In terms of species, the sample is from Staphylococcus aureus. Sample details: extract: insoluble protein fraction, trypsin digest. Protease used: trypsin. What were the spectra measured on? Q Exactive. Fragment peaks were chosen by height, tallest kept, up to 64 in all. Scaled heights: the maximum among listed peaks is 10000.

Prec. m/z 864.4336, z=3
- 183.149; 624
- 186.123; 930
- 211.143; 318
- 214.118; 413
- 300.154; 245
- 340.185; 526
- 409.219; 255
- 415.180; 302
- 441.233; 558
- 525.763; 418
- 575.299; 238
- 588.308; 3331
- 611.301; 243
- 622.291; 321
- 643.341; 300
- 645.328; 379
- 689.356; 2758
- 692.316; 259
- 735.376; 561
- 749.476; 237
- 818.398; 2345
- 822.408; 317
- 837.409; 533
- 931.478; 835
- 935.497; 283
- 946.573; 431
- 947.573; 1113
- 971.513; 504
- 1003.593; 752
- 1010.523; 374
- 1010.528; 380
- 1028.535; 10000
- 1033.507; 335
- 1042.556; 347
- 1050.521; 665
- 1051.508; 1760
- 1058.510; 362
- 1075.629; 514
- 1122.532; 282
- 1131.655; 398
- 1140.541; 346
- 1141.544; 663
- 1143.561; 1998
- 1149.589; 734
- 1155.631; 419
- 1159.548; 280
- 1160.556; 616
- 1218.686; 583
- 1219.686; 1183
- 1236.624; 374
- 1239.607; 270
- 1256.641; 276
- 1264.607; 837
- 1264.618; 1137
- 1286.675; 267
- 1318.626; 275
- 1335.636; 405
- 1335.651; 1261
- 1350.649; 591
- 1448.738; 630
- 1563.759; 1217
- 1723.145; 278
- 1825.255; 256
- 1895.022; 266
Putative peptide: NVDGVHLSLDVDALDPLETPGTGTR (leaning) or NVDGVHLSLDVDAIDPLETPGTGTR (doubtful)
Matched peaks (first sequence):
588.308: y6
689.356: y7
818.398: y8
931.478: y9
1028.535: y10
1143.561: y11
1256.641: y12
214.118: b2
622.291: b6
735.376: b7
822.408: b8
935.497: b9
1050.521: b10
525.763: b10(2+)
1149.589: b11
575.299: b11(2+)
1264.618: b12
1335.651: b13
1448.738: b14
1563.759: b15
1010.528: y10-18
1239.607: y12-17
1318.626: b13-17
186.123: a2
1236.624: a12
183.149: int. PL-28
211.143: int. PL
300.154: int. DAL
340.185: int. PLE
415.180: int. DALD
441.233: int. PLET